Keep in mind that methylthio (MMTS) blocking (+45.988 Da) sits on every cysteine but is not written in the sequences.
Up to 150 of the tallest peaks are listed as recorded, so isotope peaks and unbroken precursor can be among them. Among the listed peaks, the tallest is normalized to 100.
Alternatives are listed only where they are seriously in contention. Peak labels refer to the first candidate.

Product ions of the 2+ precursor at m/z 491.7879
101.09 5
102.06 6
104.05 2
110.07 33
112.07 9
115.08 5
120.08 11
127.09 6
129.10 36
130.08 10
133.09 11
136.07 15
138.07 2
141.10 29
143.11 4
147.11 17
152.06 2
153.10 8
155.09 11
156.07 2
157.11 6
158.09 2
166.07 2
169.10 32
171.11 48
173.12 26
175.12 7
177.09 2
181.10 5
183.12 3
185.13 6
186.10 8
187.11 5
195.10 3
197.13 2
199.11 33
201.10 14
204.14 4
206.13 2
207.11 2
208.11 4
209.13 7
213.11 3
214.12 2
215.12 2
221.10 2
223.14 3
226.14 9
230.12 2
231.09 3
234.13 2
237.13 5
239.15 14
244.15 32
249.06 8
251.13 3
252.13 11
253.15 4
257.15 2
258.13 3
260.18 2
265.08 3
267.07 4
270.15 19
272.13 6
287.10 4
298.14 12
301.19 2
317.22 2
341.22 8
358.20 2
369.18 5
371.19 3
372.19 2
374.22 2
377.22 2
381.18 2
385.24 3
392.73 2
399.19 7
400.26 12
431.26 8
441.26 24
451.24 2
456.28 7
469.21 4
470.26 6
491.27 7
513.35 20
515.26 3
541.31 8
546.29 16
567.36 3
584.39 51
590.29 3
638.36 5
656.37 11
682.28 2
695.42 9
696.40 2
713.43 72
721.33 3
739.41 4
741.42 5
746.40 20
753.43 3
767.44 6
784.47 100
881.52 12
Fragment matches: y4 513.35; y5 584.39; y6 713.43; y7 784.47; y8 881.52; y8(2+) 441.26; b2 199.11; b3 270.15; b4 399.19; b7 739.41; y1-H2O 129.10; y5-NH3 567.36; y6-H2O 695.42; y6-NH3 696.40; y7-NH3 767.44; b2-H2O 181.10; b3-H2O 252.13; a2 171.11; a4 371.19; PA internal 169.10; AL internal 185.13; PAE internal 298.14; PAEA internal 369.18; PAEALR internal 638.36
Peptide call: TPAEALRPK
Conf.: almost certain, 99%
Other contenders: none
Mods: none
Formula: C43H75N13O13
Calculated monoisotopic mass: 981.5607 Da
Backbone bonds with an ion: 6 of 8
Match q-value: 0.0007
Residues whose order the peaks leave open: L6-R7, P8-K9

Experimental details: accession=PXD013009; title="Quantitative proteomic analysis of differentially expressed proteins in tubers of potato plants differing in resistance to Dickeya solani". Species: Solanum tuberosum. The study compares tuber proteomes of potato cultivars and diploid Solanum hybrid clones that are highly resistant or susceptible to the soft-rot bacterium Dickeya solani. Tubers were wounded and inoculated with bacteria, mock-inoculated with water, or left intact, and sampled 8 hours later for label-free proteomics. Experimental condition: material: tuber tissue. Protein digestion was performed with trypsin. The mass spectrometer used for acquisition was Q Exactive.